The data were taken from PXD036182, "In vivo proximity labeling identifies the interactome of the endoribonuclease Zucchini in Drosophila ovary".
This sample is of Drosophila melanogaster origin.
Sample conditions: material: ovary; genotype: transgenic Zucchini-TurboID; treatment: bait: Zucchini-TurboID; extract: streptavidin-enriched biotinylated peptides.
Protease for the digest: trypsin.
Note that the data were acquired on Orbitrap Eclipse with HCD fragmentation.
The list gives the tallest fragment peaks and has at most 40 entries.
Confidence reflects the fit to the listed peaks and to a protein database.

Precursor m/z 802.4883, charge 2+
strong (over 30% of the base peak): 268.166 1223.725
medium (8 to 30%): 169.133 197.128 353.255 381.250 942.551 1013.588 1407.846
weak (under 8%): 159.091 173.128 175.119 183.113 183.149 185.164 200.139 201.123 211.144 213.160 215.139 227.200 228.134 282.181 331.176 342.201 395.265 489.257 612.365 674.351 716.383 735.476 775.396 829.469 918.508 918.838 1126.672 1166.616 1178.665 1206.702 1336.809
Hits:
1. PVALPLAIINIWQR | 99%
Mods: none | Elemental formula: C77H126N20O17 | Theoretical neutral mass: 1602.9610 Da | Precursor mass error: +0.7 ppm | Explained intensity: 87% | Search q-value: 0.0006 | Organism: Drosophila melanogaster | Precursor neutral mass: 1602.962 Da | Cleavage: one end was not made by the enzyme | Residues the ladder does not order: P1-V2, N10-I11, W12-Q13
Peak identities: y_10 1223.725 | b_3 268.166 | b_2 197.128 | a_2 169.133 | a_4 353.255 | b_4 381.250 | y_12 1407.846 | y_8 1013.588 | y_7 942.551 | y_6 829.469 | internal LP 211.144 | internal LP-CO 183.149 | y_5 716.383 | y_9 1126.672 | internal ALP 282.181 | y_11 1336.809 | internal ALPL 395.265 | Imm-W 159.091 | y_1 175.119 | internal IN 228.134 | y_3 489.257 | internal IN-CO 200.139 | y_10^2 612.365 | y_10-NH3 1206.702